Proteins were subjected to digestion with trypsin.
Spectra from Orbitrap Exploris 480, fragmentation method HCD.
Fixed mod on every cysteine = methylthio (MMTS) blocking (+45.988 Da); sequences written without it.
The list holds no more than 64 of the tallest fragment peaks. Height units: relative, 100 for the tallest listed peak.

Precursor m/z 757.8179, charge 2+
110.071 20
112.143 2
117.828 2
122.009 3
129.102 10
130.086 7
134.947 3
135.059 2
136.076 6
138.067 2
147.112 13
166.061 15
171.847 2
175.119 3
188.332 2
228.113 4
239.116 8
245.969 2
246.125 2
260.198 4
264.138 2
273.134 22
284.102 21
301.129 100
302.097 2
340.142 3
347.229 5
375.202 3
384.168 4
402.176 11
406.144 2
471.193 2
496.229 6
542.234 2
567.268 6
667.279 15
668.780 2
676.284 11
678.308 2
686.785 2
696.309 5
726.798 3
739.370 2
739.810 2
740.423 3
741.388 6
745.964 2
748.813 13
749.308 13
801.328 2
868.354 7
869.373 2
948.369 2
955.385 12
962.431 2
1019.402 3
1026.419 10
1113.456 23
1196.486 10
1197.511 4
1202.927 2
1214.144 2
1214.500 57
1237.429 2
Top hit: YHTSASGDEACSLK 99%
Theoretical neutral mass: 1513.6177 Da | Error: +2.3 ppm | Bonds covered: 12 of 13 | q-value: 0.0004
Fragment assignments:
| m/z | ion |
|---|---|
| 110.071 | imm H |
| 129.102 | y1-H2O |
| 130.086 | y1-NH3 |
| 136.076 | imm Y |
| 147.112 | y1 |
| 239.116 | int HT |
| 260.198 | y2 |
| 273.134 | a2 |
| 301.129 | b2 |
| 302.097 | int GDE |
| 347.229 | y3 |
| 384.168 | b3-H2O |
| 402.176 | b3 |
| 471.193 | b4-H2O |
| 496.229 | y4 |
| 542.234 | b5-H2O |
| 567.268 | y5 |
| 667.279 | y13-H2O++ |
| 676.284 | y13++ |
| 696.309 | y6 |
| 748.813 | precursor-H2O++ |
| 749.308 | precursor-NH3++ |
| 801.328 | b8-H2O |
| 868.354 | y8 |
| 948.369 | b9 |
| 955.385 | y9 |
| 1019.402 | b10 |
| 1026.419 | y10 |
| 1113.456 | y11 |
| 1196.486 | y12-H2O |
| 1214.500 | y12 |
| 1237.429 | b12-H2O |